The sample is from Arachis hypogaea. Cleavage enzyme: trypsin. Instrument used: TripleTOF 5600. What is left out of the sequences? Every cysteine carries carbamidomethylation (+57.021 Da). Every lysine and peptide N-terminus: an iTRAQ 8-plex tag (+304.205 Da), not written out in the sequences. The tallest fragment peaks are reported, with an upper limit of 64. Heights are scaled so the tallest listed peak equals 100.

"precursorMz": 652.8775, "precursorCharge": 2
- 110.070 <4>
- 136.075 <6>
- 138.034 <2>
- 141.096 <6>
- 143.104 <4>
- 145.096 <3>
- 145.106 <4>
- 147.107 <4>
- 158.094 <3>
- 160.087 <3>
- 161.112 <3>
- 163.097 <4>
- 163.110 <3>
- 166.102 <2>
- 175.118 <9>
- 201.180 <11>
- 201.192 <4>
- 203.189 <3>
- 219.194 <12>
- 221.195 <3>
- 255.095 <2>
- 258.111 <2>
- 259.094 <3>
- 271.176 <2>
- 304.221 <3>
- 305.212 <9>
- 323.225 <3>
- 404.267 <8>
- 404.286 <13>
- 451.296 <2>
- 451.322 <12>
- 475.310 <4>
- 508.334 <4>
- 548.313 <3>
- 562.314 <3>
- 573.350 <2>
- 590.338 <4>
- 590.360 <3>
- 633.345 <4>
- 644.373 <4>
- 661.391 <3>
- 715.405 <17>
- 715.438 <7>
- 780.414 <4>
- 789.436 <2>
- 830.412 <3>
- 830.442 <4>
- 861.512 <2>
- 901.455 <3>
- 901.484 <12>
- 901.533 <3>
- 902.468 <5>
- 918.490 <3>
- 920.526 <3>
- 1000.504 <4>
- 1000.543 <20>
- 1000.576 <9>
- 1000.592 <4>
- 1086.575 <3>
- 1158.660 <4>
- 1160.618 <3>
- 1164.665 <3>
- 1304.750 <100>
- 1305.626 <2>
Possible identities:
  VADAAGEVIR: 99%
Mods: only the fixed ones
Formula: C49[13C]7H97N16[15N]O18
Error: +0.1 ppm
Intensity explained: 47%
Residues the ladder does not order: A5-G6, V8-I9
Interpreted peaks: 158.094 -> y1-17, 175.118 -> y1, 258.111 -> int ADA, 271.176 -> y2-17, 305.212 -> intact tag, 404.286 -> b1, 475.310 -> b2, 590.338 -> b3, 644.373 -> y6, 661.391 -> b4, 715.405 -> y7, 789.436 -> b6, 830.442 -> y8, 901.484 -> y9, 918.490 -> b7, 1304.750 -> parent